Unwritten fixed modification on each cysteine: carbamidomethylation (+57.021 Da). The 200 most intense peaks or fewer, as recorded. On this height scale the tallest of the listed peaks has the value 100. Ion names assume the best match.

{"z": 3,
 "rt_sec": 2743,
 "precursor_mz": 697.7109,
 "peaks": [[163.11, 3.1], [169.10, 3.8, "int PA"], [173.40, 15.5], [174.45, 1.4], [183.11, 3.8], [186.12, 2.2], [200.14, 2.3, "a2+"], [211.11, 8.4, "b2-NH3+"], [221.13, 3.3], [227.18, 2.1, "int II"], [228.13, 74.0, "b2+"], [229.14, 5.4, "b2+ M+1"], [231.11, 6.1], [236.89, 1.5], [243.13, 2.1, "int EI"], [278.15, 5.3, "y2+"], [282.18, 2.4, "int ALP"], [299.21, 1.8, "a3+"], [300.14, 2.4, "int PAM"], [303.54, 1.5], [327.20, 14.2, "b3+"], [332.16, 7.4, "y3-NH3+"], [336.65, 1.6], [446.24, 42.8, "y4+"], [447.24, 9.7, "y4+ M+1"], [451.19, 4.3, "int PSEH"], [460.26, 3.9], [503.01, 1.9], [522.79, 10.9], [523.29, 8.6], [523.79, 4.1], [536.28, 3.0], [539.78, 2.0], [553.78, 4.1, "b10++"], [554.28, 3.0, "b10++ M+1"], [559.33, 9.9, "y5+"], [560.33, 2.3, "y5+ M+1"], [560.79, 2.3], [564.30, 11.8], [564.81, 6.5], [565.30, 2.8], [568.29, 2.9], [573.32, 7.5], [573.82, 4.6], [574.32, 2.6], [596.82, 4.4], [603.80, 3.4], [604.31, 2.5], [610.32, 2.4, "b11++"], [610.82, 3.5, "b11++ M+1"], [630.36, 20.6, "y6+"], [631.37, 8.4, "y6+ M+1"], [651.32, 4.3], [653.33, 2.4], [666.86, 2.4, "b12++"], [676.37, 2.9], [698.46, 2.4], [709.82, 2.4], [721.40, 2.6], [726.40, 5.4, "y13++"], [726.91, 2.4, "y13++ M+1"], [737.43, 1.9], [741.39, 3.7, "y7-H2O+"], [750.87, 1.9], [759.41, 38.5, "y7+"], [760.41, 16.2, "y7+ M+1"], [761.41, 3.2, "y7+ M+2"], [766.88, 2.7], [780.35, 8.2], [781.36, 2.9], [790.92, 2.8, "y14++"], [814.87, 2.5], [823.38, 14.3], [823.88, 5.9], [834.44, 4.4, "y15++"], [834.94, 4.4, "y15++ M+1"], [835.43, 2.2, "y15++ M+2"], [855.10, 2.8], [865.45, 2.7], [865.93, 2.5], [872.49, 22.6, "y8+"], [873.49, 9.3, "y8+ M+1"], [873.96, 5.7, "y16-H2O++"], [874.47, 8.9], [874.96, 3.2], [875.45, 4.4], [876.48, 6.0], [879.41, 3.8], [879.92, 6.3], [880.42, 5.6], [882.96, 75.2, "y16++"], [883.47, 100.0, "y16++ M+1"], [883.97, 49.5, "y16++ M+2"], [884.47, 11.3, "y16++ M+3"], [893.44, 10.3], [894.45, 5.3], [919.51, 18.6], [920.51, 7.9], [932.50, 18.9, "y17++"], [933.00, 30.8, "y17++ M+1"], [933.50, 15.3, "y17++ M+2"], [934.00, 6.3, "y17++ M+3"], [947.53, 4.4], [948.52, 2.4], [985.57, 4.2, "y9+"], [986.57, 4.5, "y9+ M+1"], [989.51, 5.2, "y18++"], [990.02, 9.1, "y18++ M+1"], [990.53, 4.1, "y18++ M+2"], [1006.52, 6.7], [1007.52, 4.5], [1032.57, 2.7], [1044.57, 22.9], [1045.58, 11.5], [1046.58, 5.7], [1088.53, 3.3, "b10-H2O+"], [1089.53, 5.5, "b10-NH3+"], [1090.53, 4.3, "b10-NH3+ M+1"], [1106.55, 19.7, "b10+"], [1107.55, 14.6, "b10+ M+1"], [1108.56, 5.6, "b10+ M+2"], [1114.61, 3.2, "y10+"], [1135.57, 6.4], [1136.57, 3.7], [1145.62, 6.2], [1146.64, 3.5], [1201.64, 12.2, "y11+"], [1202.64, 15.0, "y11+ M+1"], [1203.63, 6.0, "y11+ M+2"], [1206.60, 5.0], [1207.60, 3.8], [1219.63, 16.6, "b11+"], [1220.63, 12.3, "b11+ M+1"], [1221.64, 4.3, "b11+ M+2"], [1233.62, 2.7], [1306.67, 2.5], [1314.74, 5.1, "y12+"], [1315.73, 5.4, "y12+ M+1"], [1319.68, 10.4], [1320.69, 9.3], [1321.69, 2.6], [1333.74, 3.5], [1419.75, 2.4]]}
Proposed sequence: LNVPSEHLSEIIEALPAMK
P(correct): 0.99
Modifications: none
Monoisotopic mass: 2090.1082 Da
Precursor mass error: +1.3 ppm
Intensity explained: 68%
Protein: ATP phosphoribosyltransferase (hisG, A0A0D8FT84)
Position in protein: 224-242
Order taken from the database: P16-A17, M18-K19

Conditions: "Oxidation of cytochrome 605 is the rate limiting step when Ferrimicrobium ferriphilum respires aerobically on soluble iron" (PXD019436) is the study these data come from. The sample originates from Ferrimicrobium acidiphilum DSM 19497. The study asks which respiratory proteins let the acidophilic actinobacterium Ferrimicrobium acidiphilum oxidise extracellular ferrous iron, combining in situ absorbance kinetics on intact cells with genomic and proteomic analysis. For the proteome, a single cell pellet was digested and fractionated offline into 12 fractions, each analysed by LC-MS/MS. Sample conditions: run type: fraction series; strain: DSM 19497; material: cells; fraction: basic reverse phase fraction 02. Peptides were generated by digestion with trypsin. Instrument: Orbitrap Fusion, HCD.